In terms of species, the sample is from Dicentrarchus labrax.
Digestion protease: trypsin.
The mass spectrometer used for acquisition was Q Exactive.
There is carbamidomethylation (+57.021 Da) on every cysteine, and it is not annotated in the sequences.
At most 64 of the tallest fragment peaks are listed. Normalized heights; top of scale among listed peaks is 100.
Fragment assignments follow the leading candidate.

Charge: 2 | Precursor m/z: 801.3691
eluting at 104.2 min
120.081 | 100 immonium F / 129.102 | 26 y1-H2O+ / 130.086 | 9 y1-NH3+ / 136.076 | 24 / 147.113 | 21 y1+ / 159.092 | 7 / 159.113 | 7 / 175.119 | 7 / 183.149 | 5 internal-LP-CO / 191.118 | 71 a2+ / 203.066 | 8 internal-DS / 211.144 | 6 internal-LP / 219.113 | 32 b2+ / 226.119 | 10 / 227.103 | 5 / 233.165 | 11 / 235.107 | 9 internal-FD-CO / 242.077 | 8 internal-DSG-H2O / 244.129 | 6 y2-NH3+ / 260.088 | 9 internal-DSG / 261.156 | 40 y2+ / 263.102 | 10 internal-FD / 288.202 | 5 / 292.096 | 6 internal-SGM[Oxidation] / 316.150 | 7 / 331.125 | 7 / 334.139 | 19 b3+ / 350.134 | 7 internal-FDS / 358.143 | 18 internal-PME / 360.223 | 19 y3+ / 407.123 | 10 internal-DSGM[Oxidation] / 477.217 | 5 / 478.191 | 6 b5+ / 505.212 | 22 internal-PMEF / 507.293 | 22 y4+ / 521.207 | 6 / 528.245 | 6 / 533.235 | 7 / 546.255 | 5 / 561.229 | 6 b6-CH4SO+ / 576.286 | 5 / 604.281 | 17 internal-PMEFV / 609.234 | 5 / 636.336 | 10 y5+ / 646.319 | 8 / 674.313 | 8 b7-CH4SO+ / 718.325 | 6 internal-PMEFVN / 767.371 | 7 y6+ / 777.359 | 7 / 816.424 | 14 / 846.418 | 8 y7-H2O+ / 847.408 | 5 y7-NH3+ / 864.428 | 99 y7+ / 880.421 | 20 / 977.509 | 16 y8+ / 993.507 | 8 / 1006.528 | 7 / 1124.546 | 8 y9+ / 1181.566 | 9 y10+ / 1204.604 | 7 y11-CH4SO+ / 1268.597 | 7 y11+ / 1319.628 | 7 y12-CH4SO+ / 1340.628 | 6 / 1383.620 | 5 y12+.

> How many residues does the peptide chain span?
Residue count: 14.

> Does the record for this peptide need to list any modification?
Reportable modification: yes; oxidation on M6.

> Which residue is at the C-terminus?
K (lysine).

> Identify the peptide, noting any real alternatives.
#1 AFDSGM[Oxidation]LPMEFVNK: high, 99%

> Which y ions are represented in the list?
y1, y2, y3, y4, y5, y6, y7, y8, y9, y10, y11 and y12.

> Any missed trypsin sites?
None.